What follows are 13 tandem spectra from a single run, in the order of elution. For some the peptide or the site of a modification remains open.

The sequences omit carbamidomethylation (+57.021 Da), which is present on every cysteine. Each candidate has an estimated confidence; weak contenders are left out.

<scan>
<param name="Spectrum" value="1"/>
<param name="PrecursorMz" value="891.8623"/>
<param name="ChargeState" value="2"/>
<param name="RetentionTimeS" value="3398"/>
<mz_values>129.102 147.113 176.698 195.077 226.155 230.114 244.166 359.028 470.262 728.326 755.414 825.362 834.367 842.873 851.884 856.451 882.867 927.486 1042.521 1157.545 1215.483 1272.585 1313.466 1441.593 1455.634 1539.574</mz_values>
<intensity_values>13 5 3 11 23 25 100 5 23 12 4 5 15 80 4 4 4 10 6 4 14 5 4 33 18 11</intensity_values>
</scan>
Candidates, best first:
- TQNS(+79.97)DDDATREPEPK: 99%
Elemental formula: C67H108N21O34P; Theoretical neutral mass: 1781.7105 Da; Precursor error: -0.3 ppm; Explained intensity: 90%; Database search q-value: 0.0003; Protein's organism: Caenorhabditis elegans; Neutral mass: 1781.710 Da; Residues whose order the peaks leave open: T1-Q2, N3-S4, R10-E11, P12-E13
Labelled peaks: 129.102: y1-H2O, 147.113: y1, 226.155: y2-H2O, 230.114: b2, 244.166: y2, 470.262: y4, 728.326: y13-H3PO4(2+), 755.414: y6, 842.873: prec-H3PO4(2+), 856.451: y7, 882.867: prec-H2O(2+), 927.486: y8, 1042.521: y9, 1157.545: y10, 1215.483: b11-H3PO4, 1272.585: y11, 1313.466: b11, 1441.593: b13-H3PO4, 1455.634: y13-H3PO4, 1539.574: b13

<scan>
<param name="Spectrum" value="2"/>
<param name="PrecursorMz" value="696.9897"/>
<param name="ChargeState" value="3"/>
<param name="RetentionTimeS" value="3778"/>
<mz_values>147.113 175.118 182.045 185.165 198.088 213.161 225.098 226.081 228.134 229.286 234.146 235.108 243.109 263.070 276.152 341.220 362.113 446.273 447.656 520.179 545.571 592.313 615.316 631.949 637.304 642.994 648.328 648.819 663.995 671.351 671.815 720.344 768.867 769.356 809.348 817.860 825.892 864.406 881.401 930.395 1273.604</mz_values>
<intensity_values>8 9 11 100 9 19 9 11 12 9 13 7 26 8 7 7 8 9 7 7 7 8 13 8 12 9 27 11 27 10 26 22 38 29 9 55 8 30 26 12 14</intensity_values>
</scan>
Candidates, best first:
- LVQNPPS(+79.97)PKAEEENNQSK: 90%
Elemental formula: C84H138N25O35P; Theoretical neutral mass: 2087.9525 Da; Precursor error: -2.5 ppm; Explained intensity: 56%; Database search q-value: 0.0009; Protein's organism: Caenorhabditis elegans; Neutral mass: 2087.947 Da; Residues whose order the peaks leave open: L1-V2, P5-S7, P8-Q16
Labelled peaks: 147.113: y1, 185.165: a2, 213.161: b2, 228.134: int(VQ), 234.146: y2, 243.109: int(QN), 341.220: b3, 362.113: int(PPS(+79.97)), 637.304: y11(2+), 671.815: y12-H3PO4(2+), 720.344: y13-H3PO4(2+), 768.867: y14-H3PO4(2+), 809.348: y14-NH3(2+), 817.860: y14(2+), 825.892: y15-H3PO4(2+), 930.395: y16-NH3(2+), 1273.604: y11

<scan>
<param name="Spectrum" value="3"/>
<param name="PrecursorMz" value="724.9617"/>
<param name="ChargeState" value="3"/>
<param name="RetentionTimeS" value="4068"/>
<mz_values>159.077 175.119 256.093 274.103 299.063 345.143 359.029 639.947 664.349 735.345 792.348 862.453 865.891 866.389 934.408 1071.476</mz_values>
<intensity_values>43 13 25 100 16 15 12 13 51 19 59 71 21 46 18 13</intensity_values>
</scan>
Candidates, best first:
- ASDAFDS(+79.97)AKEHGEDAQESAK: 90%
Elemental formula: C85H130N25O40P; Theoretical neutral mass: 2171.8645 Da; Precursor error: -0.5 ppm; Explained intensity: 55%; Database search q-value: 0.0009; Protein's organism: Caenorhabditis elegans; Neutral mass: 2171.863 Da; Residues whose order the peaks leave open: A1-S2, F5-E10, G12-K20
Labelled peaks: 159.077: b2, 256.093: b3-H2O, 274.103: b3, 345.143: b4, 792.348: y15-H3PO4(2+), 865.891: y16-H3PO4(2+), 934.408: y9, 1071.476: y10

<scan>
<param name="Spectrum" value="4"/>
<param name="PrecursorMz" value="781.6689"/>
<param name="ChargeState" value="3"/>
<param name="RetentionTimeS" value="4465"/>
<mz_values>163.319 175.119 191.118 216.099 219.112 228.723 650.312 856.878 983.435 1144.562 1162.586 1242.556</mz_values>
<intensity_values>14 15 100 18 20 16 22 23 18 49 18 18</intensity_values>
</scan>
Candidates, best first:
- AFQSVNDDSHPNS(+79.97)LTTSTADR: 60%
- AFQSVNDDSHPNSLT(+79.97)TSTADR: 20%
The fragments leave the site open.
Neutral mass: 2341.985 Da
Labelled peaks (best match): 175.119: y1, 191.118: a2, 216.099: int(QS), 219.112: b2, 650.312: y6, 856.878: y16-H3PO4(2+), 1144.562: y11-H3PO4, 1242.556: y11

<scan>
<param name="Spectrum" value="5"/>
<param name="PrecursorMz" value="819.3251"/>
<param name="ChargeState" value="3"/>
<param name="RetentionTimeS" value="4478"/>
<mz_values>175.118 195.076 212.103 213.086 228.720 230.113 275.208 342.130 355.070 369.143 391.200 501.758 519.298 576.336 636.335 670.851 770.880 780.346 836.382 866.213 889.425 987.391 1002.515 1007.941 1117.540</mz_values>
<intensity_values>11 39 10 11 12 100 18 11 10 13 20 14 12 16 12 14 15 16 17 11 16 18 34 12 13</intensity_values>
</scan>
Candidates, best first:
- TQET(+79.97)ELTDNEDIS(+79.97)EDSDVKK: 45%
- TQETELT(+79.97)DNEDIS(+79.97)EDSDVKK: 40%
The fragments leave the site open.
Protein's organism: Caenorhabditis elegans; Neutral mass: 2454.953 Da
Labelled peaks (best match): 212.103: b2-H2O, 213.086: b2-NH3, 230.113: b2, 275.208: y2, 342.130: b3-NH3, 501.758: y9-H3PO4(2+), 576.336: y5, 889.425: y8-H3PO4, 987.391: y8, 1002.515: y9-H3PO4, 1117.540: y10-H3PO4

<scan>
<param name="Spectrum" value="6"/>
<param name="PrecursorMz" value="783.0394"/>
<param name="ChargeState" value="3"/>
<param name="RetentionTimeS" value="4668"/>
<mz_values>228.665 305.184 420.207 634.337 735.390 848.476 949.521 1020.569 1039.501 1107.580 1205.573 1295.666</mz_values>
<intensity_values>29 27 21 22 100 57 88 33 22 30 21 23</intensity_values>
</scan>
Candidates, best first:
- S(+79.97)SSHKSASTVTSSATITTLDSAK: 25%
- SSSHKS(+79.97)ASTVTSSATITTLDSAK: 15%
- SSS(+79.97)HKSASTVTSSATITTLDSAK: 15%
- SS(+79.97)SHKSASTVTSSATITTLDSAK: 15%
The fragments leave the site open.
Neutral mass: 2346.096 Da
Labelled peaks (best match): 305.184: y3, 420.207: y4, 634.337: y6, 735.390: y7, 848.476: y8, 949.521: y9, 1020.569: y10, 1107.580: y11, 1295.666: y13

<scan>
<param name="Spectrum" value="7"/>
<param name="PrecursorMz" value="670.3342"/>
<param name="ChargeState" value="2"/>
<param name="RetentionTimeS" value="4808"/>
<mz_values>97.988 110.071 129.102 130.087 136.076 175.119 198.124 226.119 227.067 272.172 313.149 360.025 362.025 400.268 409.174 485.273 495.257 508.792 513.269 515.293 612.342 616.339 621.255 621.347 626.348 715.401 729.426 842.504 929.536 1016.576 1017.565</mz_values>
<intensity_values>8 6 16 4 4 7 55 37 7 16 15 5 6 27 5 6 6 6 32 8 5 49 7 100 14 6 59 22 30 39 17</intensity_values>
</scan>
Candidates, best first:
- GS(+79.97)VSSLITDKPR: 98%
Elemental formula: C53H95N16O22P; Theoretical neutral mass: 1338.6544 Da; Precursor error: -0.4 ppm; Explained intensity: 74%; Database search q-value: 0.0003; Protein's organism: Caenorhabditis elegans; Neutral mass: 1338.654 Da; Residues whose order the peaks leave open: G1-V3
Labelled peaks: 175.119: y1, 226.119: b3-H3PO4, 272.172: y2, 313.149: b4-H3PO4, 400.268: y3, 508.792: y9(2+), 513.269: b6-H3PO4, 515.293: y4, 616.339: y5, 621.347: prec-H3PO4(2+), 626.348: b7-H3PO4, 729.426: y6, 842.504: y7, 929.536: y8, 1016.576: y9

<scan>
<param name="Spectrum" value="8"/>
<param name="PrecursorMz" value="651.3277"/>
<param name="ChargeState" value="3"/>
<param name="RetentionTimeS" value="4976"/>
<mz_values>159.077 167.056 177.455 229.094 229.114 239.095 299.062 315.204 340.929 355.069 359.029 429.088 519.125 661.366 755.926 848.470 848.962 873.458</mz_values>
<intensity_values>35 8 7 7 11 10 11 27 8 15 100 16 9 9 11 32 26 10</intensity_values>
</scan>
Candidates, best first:
- SAGGAVLRSS(+79.97)LPDMSKPAK: 45%
- SAGGAVLRS(+79.97)SLPDMSKPAK: 40%
The fragments leave the site open.
Protein's organism: Caenorhabditis elegans; Neutral mass: 1950.961 Da
Labelled peaks (best match): 159.077: b2, 315.204: y3, 661.366: y6, 755.926: y14-H3PO4(2+), 848.470: y17-H3PO4(2+), 873.458: y8

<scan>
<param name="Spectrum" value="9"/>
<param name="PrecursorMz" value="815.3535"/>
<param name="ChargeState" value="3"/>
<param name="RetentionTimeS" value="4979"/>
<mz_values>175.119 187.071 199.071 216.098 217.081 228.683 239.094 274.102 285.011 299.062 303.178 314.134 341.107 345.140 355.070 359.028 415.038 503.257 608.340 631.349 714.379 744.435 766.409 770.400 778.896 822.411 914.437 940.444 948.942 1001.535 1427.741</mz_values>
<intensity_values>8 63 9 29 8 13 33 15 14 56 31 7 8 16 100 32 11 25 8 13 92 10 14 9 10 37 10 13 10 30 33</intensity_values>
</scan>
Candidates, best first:
- SAGESSS(+79.97)DSEPDTIEQLKAEQR: 75%
- SAGESS(+79.97)SDSEPDTIEQLKAEQR: 10%
- SAGES(+79.97)SSDSEPDTIEQLKAEQR: 5%
The fragments leave the site open.
Protein's organism: Caenorhabditis elegans; Neutral mass: 2443.039 Da
Labelled peaks (best match): 175.119: y1, 187.071: int(GE), 199.071: int(ES-H2O), 216.098: b3, 217.081: int(ES), 274.102: int(GES), 303.178: y2, 314.134: int(SEP), 345.140: b4, 503.257: y4, 608.340: y10(2+), 631.349: y5, 714.379: y12(2+), 744.435: y6, 778.896: y13(2+), 822.411: y14(2+), 914.437: y16-H3PO4(2+), 1001.535: y8, 1427.741: y12

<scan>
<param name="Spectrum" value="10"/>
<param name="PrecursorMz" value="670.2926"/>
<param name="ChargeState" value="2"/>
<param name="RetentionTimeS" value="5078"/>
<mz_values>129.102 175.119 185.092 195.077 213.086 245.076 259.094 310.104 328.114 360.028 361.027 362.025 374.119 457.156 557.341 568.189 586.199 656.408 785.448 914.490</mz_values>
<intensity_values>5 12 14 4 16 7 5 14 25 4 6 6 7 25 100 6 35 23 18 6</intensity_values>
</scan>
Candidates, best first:
- (+42.01)-S(+79.97)TDEEVPLATR: 70%
- (+42.01)-ST(+79.97)DEEVPLATR: 30%
The fragments leave the site open.
Protein's organism: Caenorhabditis elegans; Neutral mass: 1338.571 Da
Labelled peaks (best match): 175.119: y1, 213.086: b2-H3PO4, 245.076: int(DE), 259.094: int(EE), 328.114: b3-H3PO4, 374.119: int(DEE), 457.156: b4-H3PO4, 557.341: y5, 586.199: b5-H3PO4, 656.408: y6, 785.448: y7, 914.490: y8

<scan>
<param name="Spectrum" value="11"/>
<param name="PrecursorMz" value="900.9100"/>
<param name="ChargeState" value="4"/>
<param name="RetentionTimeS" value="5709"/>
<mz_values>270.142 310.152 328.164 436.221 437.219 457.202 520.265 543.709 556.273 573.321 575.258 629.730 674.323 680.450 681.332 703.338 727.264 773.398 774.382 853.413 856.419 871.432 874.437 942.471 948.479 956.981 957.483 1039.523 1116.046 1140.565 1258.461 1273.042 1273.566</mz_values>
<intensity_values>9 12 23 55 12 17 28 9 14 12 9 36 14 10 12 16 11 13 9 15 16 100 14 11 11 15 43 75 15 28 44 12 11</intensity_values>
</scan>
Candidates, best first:
- TKSGS(+79.97)DASSNAGDISTEPPHQDVVTPAPAFVEHTA: 35%
- TKS(+79.97)GSDASSNAGDISTEPPHQDVVTPAPAFVEHTA: 30%
- TKSGSDAS(+79.97)SNAGDISTEPPHQDVVTPAPAFVEHTA: 10%
- TKSGSDASS(+79.97)NAGDISTEPPHQDVVTPAPAFVEHTA: 5%
The fragments leave the site open.
Protein's organism: Caenorhabditis elegans; Neutral mass: 3599.611 Da
Labelled peaks (best match): 310.152: y3-H2O, 328.164: y3, 436.221: y8(2+), 457.202: y4, 520.265: y10(2+), 543.709: b11(2+), 556.273: y5, 575.258: int(PPHQD), 629.730: b13(2+), 674.323: int(PPHQDV), 681.332: y19(3+), 703.338: y6, 727.264: b7, 774.382: y7, 853.413: y8-H2O, 871.432: y8, 942.471: y9, 948.479: y18-NH3(2+), 956.981: y18(2+), 1039.523: y10, 1140.565: y11, 1258.461: b13, 1273.042: b25-NH3(2+), 1273.566: b14-H3PO4

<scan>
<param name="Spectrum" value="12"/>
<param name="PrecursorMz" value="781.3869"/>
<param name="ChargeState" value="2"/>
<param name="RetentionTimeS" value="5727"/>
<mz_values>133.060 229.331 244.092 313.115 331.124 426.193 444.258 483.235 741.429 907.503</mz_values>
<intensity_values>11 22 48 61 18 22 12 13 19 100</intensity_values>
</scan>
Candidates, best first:
- DQSLLPS(+79.97)PTVAPTR: 90%
Elemental formula: C64H109N18O25P; Theoretical neutral mass: 1560.7549 Da; Precursor error: +2.8 ppm; Explained intensity: 86%; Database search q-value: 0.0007; Protein's organism: Caenorhabditis elegans; Neutral mass: 1560.759 Da; Residues whose order the peaks leave open: D1-Q2, L4-S7, P8-V10, A11-R14
Labelled peaks: 244.092: b2, 313.115: b3-H2O, 331.124: b3, 426.193: b4-H2O, 444.258: y4, 741.429: y7, 907.503: y9-H3PO4

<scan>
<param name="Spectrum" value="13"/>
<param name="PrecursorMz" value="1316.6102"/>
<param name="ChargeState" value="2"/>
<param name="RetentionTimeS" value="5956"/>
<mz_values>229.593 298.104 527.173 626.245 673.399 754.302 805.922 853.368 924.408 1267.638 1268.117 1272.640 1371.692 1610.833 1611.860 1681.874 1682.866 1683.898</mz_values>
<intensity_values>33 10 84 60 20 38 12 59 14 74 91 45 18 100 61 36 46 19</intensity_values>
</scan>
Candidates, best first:
- (+42.01)-S(+79.97)DAGGDVQVAPAAVAQGPMDKEGALR: 90%
Elemental formula: C106H175N32O42PS; Theoretical neutral mass: 2631.2000 Da; Precursor error: +2.2 ppm; Explained intensity: 64%; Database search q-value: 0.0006; Protein's organism: Caenorhabditis elegans; Neutral mass: 2631.206 Da; Residues whose order the peaks leave open: S1-V9, P11-V14, A15-D20, K21-R26
Labelled peaks: 298.104: b3-H3PO4, 527.173: b6-H3PO4, 626.245: b7-H3PO4, 673.399: y6, 754.302: b8-H3PO4, 805.922: y16(2+), 853.368: b9-H3PO4, 924.408: b10-H3PO4, 1272.640: y12, 1610.833: y16, 1681.874: y17, 1682.866: y17 M+1

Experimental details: The sample material stems from Caenorhabditis elegans. The study asks how C. elegans encodes a learned salt concentration, and seeks neuronal targets of the kinase PKC-1. Neuron-specific proteins were biotinylated by pan-neuronal TurboID and enriched with streptavidin. Total and phosphopeptide profiles were then compared between pkc-1 loss-of-function mutants and worms expressing gain-of-function pkc-1 pan-neuronally, in triplicate. Enzyme used for proteolysis: trypsin. Run on Q Exactive HF, fragmented with HCD.